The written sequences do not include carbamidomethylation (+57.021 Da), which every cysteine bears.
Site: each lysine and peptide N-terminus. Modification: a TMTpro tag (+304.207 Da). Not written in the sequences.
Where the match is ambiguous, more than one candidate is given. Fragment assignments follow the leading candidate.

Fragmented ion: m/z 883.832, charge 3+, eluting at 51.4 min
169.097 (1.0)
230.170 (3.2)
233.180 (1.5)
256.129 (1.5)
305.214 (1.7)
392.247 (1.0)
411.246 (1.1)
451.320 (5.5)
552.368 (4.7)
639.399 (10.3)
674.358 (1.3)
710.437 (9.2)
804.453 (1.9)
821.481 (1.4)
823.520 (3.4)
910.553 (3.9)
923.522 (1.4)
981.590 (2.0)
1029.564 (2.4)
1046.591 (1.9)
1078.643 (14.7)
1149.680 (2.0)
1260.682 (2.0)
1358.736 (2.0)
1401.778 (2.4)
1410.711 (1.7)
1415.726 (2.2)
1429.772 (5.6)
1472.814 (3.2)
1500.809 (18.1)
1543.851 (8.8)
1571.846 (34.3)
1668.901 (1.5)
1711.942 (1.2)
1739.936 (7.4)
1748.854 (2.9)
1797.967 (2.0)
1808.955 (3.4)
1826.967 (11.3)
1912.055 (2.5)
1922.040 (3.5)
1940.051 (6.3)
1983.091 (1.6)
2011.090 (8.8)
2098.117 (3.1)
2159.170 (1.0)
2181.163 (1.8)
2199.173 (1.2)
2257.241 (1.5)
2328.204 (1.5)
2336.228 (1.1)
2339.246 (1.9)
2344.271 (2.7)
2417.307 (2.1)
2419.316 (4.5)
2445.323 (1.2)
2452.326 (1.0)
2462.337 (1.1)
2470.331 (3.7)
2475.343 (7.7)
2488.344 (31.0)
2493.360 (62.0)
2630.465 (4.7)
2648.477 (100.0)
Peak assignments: 451.320 is y1 | 552.368 is y2 | 639.399 is y3 | 710.437 is y4 | 823.520 is y5 | 910.553 is y6 | 981.590 is y7 | 1078.643 is y8 | 1149.680 is y9 | 2159.170 is y20 | 392.247 is b1 | 821.481 is b5 | 411.246 is b5^2 | 1046.591 is b7 | 1358.736 is b11 | 1429.772 is b12 | 1500.809 is b13 | 1571.846 is b14 | 1668.901 is b15 | 1739.936 is b16 | 1826.967 is b17 | 1940.051 is b18 | 2011.090 is b19 | 2098.117 is b20 | 2199.173 is b21 | 804.453 is b5-NH3 | 1029.564 is b7-NH3 | 1808.955 is b17-H2O | 1922.040 is b18-H2O | 2181.163 is b21-H2O | 1401.778 is a12 | 1472.814 is a13 | 1543.851 is a14 | 1711.942 is a16 | 1912.055 is a18 | 1983.091 is a19 | 256.129 is int. PAS | 305.214 is tag ion
Peptide call: SVSSRPQPAGSAAAPASLASTK 0.99
Modifications: only the fixed ones | Formula: C101[13C]14H195N29[15N]4O37 | Matched intensity: 44% | Bond coverage: 15 of 21 | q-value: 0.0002 | Source protein: Synergin gamma (Synrg, Q9JKC9) | Taxon: Rattus norvegicus | Observed mass: 2648.474 Da

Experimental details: The specimen is from Rattus norvegicus. Sample details: material: hippocampus; time: young adult (8 weeks old at start); tmt mix: ethanol gavage and water gavage rats; fraction: 8. The digesting enzyme was trypsin. Data acquired on Q Exactive HF.